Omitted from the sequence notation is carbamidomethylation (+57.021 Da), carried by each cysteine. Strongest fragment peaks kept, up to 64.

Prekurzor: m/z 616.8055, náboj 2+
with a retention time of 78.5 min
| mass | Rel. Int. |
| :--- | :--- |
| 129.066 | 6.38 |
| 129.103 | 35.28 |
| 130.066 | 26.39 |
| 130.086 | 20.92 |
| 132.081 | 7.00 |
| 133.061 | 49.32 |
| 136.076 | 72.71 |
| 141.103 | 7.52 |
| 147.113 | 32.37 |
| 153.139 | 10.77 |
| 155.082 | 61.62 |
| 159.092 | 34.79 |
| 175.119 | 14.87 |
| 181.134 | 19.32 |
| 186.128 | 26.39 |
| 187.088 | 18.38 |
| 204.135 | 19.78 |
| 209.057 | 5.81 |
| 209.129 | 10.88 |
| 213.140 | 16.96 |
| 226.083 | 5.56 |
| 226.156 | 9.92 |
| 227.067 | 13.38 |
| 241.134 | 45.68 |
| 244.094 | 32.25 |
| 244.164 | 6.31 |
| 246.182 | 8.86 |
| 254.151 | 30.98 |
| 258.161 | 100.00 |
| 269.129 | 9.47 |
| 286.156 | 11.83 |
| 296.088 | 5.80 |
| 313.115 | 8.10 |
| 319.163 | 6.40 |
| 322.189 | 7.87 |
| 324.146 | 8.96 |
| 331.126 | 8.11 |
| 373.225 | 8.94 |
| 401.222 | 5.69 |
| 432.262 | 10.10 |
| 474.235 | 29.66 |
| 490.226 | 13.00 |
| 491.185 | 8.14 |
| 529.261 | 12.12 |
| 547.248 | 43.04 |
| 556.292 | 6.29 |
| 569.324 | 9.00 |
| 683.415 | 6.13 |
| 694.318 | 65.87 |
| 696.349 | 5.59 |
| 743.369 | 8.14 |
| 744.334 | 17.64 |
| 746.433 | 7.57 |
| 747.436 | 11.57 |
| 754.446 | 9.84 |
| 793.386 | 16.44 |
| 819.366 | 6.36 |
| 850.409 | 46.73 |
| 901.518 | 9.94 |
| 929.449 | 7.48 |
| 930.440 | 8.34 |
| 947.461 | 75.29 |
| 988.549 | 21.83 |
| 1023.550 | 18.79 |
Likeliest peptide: WVPGVFGGNDGK 99%
PTMs: none; Calculated monoisotopic mass: 1231.5986 Da; Intensity explained: 51%; Bonds covered: 9 of 11; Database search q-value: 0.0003; Residues the ladder does not order: W1-V2, G8-N9
Fragment annotation: 258.16 = a2, 947.46 = y10, 694.32 = y7, 155.08 = internal PG, 850.41 = y9, 547.25 = y6, 129.10 = y1-H2O, 159.09 = imm W, 147.11 = y1, 254.15 = internal VPG, 474.24 = y10++, 130.09 = y1-NH3, 204.14 = y2, 793.39 = y8, 490.23 = y5, 286.16 = b2, 930.44 = y10-NH3, 929.45 = y10-H2O, 319.16 = y3, 401.22 = internal PGVF

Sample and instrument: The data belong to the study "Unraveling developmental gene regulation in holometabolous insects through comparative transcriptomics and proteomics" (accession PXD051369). The analysed material came from Bombyx mori. Cleaved with trypsin. Spectra from Orbitrap Exploris 480, fragmentation method HCD.